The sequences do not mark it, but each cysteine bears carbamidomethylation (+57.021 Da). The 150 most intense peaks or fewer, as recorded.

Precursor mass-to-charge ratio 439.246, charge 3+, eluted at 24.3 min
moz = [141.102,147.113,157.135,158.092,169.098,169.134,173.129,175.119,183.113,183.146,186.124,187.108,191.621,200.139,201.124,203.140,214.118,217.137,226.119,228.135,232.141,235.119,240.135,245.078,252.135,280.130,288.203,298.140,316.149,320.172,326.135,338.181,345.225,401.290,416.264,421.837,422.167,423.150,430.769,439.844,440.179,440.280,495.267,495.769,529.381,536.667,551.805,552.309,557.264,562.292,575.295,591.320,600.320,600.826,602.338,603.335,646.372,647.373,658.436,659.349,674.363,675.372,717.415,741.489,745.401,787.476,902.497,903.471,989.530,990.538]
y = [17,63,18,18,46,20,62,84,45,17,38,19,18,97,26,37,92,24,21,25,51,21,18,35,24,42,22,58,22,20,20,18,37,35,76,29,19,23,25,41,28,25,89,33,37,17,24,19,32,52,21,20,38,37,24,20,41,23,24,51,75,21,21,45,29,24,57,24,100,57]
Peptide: VNLSDEEKIIR
Posterior probability: 99%
Elemental formula: C56H98N16O20
Theoretical neutral mass: 1314.7143 Da
Intensity explained: 36%
Cleavages seen: 9 of 10
Residues the ladder does not order: V1-N2
Ion assignments: y1-NH3 at 158.092 | y1 at 175.119 | a2 at 186.124 | b2 at 214.118 | y2 at 288.203 | int LSD-H2O at 298.140 | int LSD at 316.149 | y3 at 401.290 | y8²⁺ at 495.267 | y8²⁺+i at 495.769 | y4 at 529.381 | y9²⁺ at 551.805 | y9²⁺+i at 552.309 | y10-NH3²⁺ at 600.320 | y10-NH3²⁺+i at 600.826 | y5 at 658.436 | y6 at 787.476 | y7 at 902.497 | y8 at 989.530 | y8+i at 990.538

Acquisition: The sample: organism: Plasmodium falciparum; strain: NF54; extract: streptavidin pull-down of biotinylated proteins; method: nanoLC-MS/MS Orbitrap Exploris 480 DDA positive mode. Protein cleavage by trypsin. Fragmentation method: HCD.